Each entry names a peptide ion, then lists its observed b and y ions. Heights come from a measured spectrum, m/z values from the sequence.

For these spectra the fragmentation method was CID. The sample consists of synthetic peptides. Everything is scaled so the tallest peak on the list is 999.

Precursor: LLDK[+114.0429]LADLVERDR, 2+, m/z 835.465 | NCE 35
290.146 (20) y2
342.202 (10) b3
394.225 (20) y6^2
446.247 (30) y3
451.738 (10) y7^2
487.257 (20) y8^2
543.799 (30) y9^2
575.290 (20) y4
584.340 (60) b4
612.845 (190) b10^2
664.868 (999) y10^2
674.358 (20) y5
697.424 (130) b5
722.381 (130) y11^2
748.409 (20) b12^2
768.461 (70) b6
778.923 (140) y12^2
787.442 (729) y6
883.488 (460) b7
902.469 (30) y7
973.506 (20) y8
996.572 (20) b8
1086.590 (10) y9
1095.641 (20) b9
1224.683 (50) b10
1380.785 (20) b11
1495.812 (270) b12

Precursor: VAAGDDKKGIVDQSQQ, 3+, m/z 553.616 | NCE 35
171.113 (40) b2
478.264 (10) b10^2
490.226 (20) y4
527.798 (50) b11^2
529.225 (20) b6
565.812 (20) y10^2
585.312 (40) b12^2
605.253 (10) y5
623.325 (10) y11^2
649.341 (40) b13^2
692.857 (90) b14^2
709.350 (50) y13^2
744.868 (999) y14^2
756.886 (959) b15^2
780.387 (180) y15^2
785.415 (20) b8

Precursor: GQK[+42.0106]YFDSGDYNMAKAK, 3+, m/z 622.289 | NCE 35
186.087 (20) b2
356.193 (120) b3
413.218 (30) y7^2
417.282 (10) y4
470.731 (10) y8^2
499.242 (10) y9^2
519.256 (40) b4
542.758 (120) y10^2
548.323 (10) y5
600.272 (70) y11^2
602.251 (10) b10^2
662.365 (20) y6
666.325 (10) b5
673.806 (130) y12^2
755.338 (629) y13^2
781.352 (20) b6
824.359 (20) b14^2
825.429 (50) y7
840.390 (999) y14^2
868.384 (10) b7

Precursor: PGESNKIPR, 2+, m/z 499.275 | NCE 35
155.081 (90) b2
175.119 (150) y1
272.172 (999) y2
284.124 (220) b3
314.200 (20) y5^2
357.716 (100) y6^2
371.156 (130) b4
385.256 (599) y3
412.219 (30) b8^2
422.238 (300) y7^2
450.749 (939) y8^2
485.199 (70) b5
513.351 (320) y4
613.294 (340) b6
627.394 (350) y5
714.426 (689) y6
726.378 (290) b7
823.431 (40) b8
843.468 (190) y7
900.490 (330) y8

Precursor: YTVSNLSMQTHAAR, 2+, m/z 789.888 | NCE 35
246.156 (20) y2
265.118 (20) b2
317.193 (71) y3
451.219 (30) b4
454.252 (161) y4
507.761 (20) y9^2
555.300 (242) y5
565.262 (40) b5
608.299 (293) y11^2
631.795 (50) b11^2
657.833 (353) y12^2
678.346 (71) b6
683.358 (252) y6
708.357 (91) y13^2
765.378 (30) b7
814.399 (313) y7
896.418 (20) b8
901.431 (999) y8
1014.515 (303) y9
1024.477 (30) b9
1125.525 (20) b10
1128.558 (192) y10
1215.590 (262) y11
1262.583 (91) b11
1314.658 (61) y12
1333.620 (81) b12
1404.658 (81) b13

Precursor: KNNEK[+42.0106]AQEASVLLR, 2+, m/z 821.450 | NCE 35
243.145 (20) b2
288.203 (50) y2
357.188 (30) b3
401.287 (220) y3
486.231 (90) b4
492.741 (20) b8^2
493.785 (20) y9^2
500.355 (120) y4
528.259 (40) b9^2
571.775 (10) b10^2
578.838 (20) y10^2
587.388 (330) y5
621.310 (50) b11^2
643.359 (20) y11^2
656.336 (120) b5
658.425 (500) y6
700.381 (30) y12^2
727.373 (140) b6
734.394 (10) b13^2
757.402 (190) y13^2
787.467 (460) y7
855.432 (70) b7
915.526 (609) y8
984.474 (130) b8
986.563 (999) y9
1055.512 (110) b9
1142.544 (50) b10
1156.668 (699) y10
1241.612 (130) b11
1285.711 (210) y11
1354.696 (90) b12
1399.754 (300) y12
1467.780 (140) b13
1513.797 (240) y13

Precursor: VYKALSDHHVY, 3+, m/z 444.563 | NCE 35
182.081 (190) y1
263.139 (70) b2
278.137 (100) y4^2
281.150 (80) y2
335.651 (20) y5^2
379.167 (50) y6^2
389.211 (20) b7^2
391.234 (20) b3
418.208 (50) y3
435.709 (80) y7^2
462.271 (50) b4
471.227 (150) y8^2
526.270 (519) b9^2
535.275 (629) y9^2
555.267 (90) y4
575.355 (579) b5
616.807 (999) y10^2
662.387 (10) b6
670.294 (30) y5
757.326 (40) y6
777.414 (50) b7
870.410 (20) y7
914.473 (20) b8
941.448 (40) y8

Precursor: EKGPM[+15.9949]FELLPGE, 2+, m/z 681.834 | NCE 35
302.135 (689) y3
415.219 (90) y4
559.254 (20) b5
579.797 (30) b10^2
608.308 (50) b11^2
617.313 (50) y11^2
657.345 (40) y6
706.323 (20) b6
804.414 (50) y7
835.365 (20) b7
948.450 (80) b8
1061.534 (999) b9
1105.523 (30) y10
1215.608 (20) b11

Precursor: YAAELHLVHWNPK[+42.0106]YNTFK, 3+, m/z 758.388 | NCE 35
235.108 (80) b2
294.181 (20) y2
306.145 (60) b3
343.169 (20) b6^2
395.229 (30) y3
421.724 (10) y6^2
435.187 (50) b4
449.245 (10) b8^2
470.250 (340) y7^2
509.272 (50) y4
517.775 (110) b9^2
527.272 (50) y8^2
548.271 (80) b5
610.814 (210) b10^2
620.311 (90) y9^2
667.836 (949) b11^2
672.335 (170) y5
685.330 (170) b6
688.841 (340) y10^2
716.362 (40) b12^2
738.375 (220) y11^2
794.917 (280) y12^2
798.414 (140) b7
801.415 (270) b13^2
842.441 (60) y6
863.447 (529) y13^2
882.946 (90) b14^2
897.483 (220) b8
919.989 (569) y14^2
939.493 (929) y7
939.968 (330) b15^2
984.510 (450) y15^2
990.492 (70) b16^2
1020.029 (999) y16^2
1034.542 (260) b9
1053.536 (320) y8
1055.547 (220) y17^2
1064.026 (70) b17^2
1220.621 (20) b10
1239.616 (150) y9
1334.664 (70) b11
1376.675 (60) y10
1475.743 (30) y11

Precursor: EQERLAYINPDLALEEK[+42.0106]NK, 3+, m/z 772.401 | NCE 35
258.108 (10) b2
261.156 (50) y2
272.130 (10) b4^2
401.719 (10) y6^2
431.261 (190) y3
437.237 (80) y7^2
445.722 (90) b7^2
493.779 (100) y8^2
502.264 (180) b8^2
543.252 (70) b4
551.293 (30) y9^2
559.285 (360) b9^2
560.304 (390) y4
599.819 (709) y10^2
607.812 (50) b10^2
656.336 (240) b5
665.325 (230) b11^2
689.346 (569) y5
713.383 (290) y12^2
721.867 (549) b12^2
727.373 (200) b6
757.386 (999) b13^2
794.914 (140) y13^2
802.430 (649) y6
813.928 (380) b14^2
830.433 (20) y14^2
873.468 (519) y7
878.449 (350) b15^2
886.975 (30) y15^2
890.437 (210) b7
942.971 (280) b16^2
986.552 (280) y8
1003.521 (280) b8
1028.023 (150) b17^2
1029.547 (40) y17^2
1085.045 (470) b18^2
1093.576 (10) y18^2
1101.579 (90) y9
1117.564 (460) b9
1198.631 (380) y10
1312.674 (180) y11
1329.643 (20) b11
1425.758 (30) y12
1442.727 (20) b12
1513.765 (10) b13